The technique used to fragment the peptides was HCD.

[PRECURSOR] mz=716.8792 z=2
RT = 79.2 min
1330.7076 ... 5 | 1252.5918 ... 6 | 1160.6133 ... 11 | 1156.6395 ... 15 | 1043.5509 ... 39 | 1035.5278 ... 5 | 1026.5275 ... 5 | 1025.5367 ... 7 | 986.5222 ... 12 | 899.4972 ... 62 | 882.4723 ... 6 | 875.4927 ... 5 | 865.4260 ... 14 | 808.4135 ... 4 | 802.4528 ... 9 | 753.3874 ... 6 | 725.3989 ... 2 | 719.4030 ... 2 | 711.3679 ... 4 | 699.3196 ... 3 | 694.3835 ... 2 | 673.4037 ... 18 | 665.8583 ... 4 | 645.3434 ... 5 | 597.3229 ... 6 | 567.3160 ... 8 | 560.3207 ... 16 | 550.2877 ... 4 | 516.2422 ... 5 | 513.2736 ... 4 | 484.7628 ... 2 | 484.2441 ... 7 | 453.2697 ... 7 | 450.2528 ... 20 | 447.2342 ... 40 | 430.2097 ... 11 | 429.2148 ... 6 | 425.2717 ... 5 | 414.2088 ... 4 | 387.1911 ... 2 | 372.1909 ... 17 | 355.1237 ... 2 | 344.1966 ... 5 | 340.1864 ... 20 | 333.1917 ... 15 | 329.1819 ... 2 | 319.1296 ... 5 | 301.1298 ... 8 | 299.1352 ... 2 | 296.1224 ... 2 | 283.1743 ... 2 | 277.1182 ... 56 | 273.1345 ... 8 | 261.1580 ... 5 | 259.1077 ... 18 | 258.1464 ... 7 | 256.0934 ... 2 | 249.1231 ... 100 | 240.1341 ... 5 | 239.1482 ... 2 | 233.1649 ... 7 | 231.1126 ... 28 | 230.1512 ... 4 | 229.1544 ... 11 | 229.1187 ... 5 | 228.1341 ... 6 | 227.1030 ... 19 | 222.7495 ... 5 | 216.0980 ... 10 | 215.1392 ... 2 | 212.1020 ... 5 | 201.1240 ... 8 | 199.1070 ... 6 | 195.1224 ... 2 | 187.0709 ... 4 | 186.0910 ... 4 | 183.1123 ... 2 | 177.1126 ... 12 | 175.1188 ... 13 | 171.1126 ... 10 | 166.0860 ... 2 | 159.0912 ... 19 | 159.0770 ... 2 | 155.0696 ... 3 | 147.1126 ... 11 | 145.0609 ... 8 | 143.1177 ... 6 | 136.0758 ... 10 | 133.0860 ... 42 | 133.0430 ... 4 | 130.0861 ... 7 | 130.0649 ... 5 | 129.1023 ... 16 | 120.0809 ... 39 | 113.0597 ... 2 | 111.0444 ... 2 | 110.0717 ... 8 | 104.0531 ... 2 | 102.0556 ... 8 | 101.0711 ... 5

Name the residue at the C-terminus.
Residue: lysine (K).

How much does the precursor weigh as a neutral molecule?
From (m/z − 1.00728) × 2 we get 1431.744 Da.

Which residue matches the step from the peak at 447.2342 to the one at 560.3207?
The distance between the peaks is 113.0865, which fits the residue mass of leucine or isoleucine (L/I), 113.0841.

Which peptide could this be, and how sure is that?
EFLGSPELINWK
ID confidence: high, 99%

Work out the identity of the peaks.
147.1126	y1
333.1917	y2
447.2342	y3
560.3207	y4
673.4037	y5
802.4528	y6
899.4972	y7
450.2528	y7++
1043.5509	y9
1156.6395	y10
277.1182	b2
986.5222	b9
129.1023	y1-H2O
130.0861	y1-NH3
430.2097	y3-NH3
882.4723	y7-NH3
484.7628	y8-H2O++
1025.5367	y9-H2O
1026.5275	y9-NH3
513.2736	y9-H2O++
259.1077	b2-H2O
372.1909	b3-H2O
429.2148	b4-H2O
516.2422	b5-H2O
102.0556	a1
249.1231	a2
143.1177	int. LG-CO
145.0609	int. GS
171.1126	int. LG
199.1070	int. PE-CO
227.1030	int. PE
228.1341	int. IN
233.1649	int. FL-CO
240.1341	int. LGS-H2O
258.1464	int. LGS
261.1580	int. FL
273.1345	int. NW-CO
301.1298	int. NW
340.1864	int. PEL
453.2697	int. PELI
567.3160	int. PELIN
753.3874	int. PELINW
120.0809	immonium F
159.0912	immonium W

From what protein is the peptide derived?
Glycine N-acyltransferase (GLYAT, Q6IB77), residues 88 to 99.

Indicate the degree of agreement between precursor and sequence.
The m/z should be 716.8772 in theory, so the error is +2.8 ppm.

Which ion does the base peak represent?
m/z 249.1231 is identified as a2, representing the first 2 residues (EF), charge 1+, minus CO.